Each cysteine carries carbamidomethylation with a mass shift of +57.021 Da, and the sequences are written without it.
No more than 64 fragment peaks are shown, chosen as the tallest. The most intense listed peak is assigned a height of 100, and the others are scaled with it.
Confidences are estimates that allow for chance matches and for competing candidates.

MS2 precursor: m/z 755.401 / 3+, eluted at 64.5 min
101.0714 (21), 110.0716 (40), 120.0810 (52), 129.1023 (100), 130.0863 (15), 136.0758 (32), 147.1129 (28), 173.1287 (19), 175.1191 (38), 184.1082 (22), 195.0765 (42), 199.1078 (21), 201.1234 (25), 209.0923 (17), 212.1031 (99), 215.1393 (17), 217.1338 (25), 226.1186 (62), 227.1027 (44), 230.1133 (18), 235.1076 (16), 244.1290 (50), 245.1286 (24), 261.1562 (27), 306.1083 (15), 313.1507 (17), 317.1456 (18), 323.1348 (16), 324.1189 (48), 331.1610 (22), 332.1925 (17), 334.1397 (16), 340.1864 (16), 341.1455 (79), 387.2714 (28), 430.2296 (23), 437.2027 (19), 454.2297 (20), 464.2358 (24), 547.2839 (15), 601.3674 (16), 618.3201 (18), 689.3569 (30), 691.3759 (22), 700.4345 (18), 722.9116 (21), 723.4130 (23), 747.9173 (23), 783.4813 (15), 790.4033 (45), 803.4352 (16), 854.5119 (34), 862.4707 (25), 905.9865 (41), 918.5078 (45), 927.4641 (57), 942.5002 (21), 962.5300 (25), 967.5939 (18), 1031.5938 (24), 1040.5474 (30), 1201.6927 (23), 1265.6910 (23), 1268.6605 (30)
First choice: NPELSTQLIDIIHTAASQANK
Estimated confidence: 0.99
Modifications: none
Elemental formula: C97H162N28O34
Matched intensity: 68%
Residues the ladder does not order: N1-P2, T6-Q7, D10-I11, S17-Q18
Ions assigned:
  129.10 y1-H2O
  212.10 b2
  341.15 b3
  927.46 y9
  244.13 y2-NH3
  324.12 b3-NH3
  790.40 y8
  227.10 internal-PE
  195.08 b2-NH3
  905.99 y17 2+
  110.07 imm H
  1268.66 y12
  1040.55 y10
  689.36 y7
  147.11 y1
  261.16 y2
  201.12 internal-LS
  862.47 y16 2+
  962.53 y18 2+
  464.24 y9 2+
  747.92 y14 2+
  430.23 internal-LSTQ
  331.16 internal-TAAS
  184.11 a2
  691.38 y13 2+
  101.07 imm Q
  199.11 internal-PE-CO
  454.23 b4
  437.20 b4-NH3
  173.13 internal-LS-CO
  618.32 y6
  230.11 internal-TQ
  317.15 internal-STQ
  332.19 y3
  209.09 internal-PE-H2O
  313.15 a3
  803.44 y15-NH3 2+
  323.13 b3-H2O
  340.19 internal-PEL
  130.09 y1-NH3
  547.28 y5

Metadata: Sample from Mus musculus. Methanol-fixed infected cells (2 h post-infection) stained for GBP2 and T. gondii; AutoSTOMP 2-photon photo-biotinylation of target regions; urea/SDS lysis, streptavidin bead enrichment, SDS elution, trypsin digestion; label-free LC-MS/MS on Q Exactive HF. Experimental condition: strain: T. gondii ME49 expressing GFP and luciferase; material: bone marrow-derived dendritic cells; treatment: Toxoplasma gondii infection; time: 2 h post-infection. Proteins were digested with trypsin. Mass spectrometer Q Exactive HF, fragmentation HCD.